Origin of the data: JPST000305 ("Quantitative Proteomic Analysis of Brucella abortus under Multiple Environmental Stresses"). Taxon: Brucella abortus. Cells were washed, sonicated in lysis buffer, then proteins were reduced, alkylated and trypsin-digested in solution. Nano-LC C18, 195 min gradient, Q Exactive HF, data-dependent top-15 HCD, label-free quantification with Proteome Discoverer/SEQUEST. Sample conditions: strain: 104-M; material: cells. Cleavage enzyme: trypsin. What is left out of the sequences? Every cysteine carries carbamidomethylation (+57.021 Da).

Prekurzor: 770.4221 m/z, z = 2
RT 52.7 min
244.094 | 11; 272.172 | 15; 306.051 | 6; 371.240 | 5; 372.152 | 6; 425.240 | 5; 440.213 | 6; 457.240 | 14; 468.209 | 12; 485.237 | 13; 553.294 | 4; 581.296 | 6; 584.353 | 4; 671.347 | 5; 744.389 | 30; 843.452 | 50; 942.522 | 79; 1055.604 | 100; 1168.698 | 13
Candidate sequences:
  GAENIIVVCGGVVPR, probability 99%
Modifications: only the fixed ones
Chemical formula: C66H114N20O20S
Precursor mass error: +3.7 ppm
Matched intensity: 93%
Backbone bonds with an ion: 8 of 14
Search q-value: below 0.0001
Protein match: Methylmalonyl-CoA mutase (bhbA, Q57CV1)
Organism: Brucella abortus
Measured neutral mass: 1538.830 Da
Stretches of unproven order: G1-N4, G10-V12, P14-R15
Peaks accounted for: {"244.094": "int EN", "272.172": "y2", "371.240": "y3", "372.152": "b4", "457.240": "a5", "468.209": "b5-NH3", "485.237": "b5", "581.296": "b6-NH3", "584.353": "y6", "744.389": "y7", "843.452": "y8", "942.522": "y9", "1055.604": "y10", "1168.698": "y11"}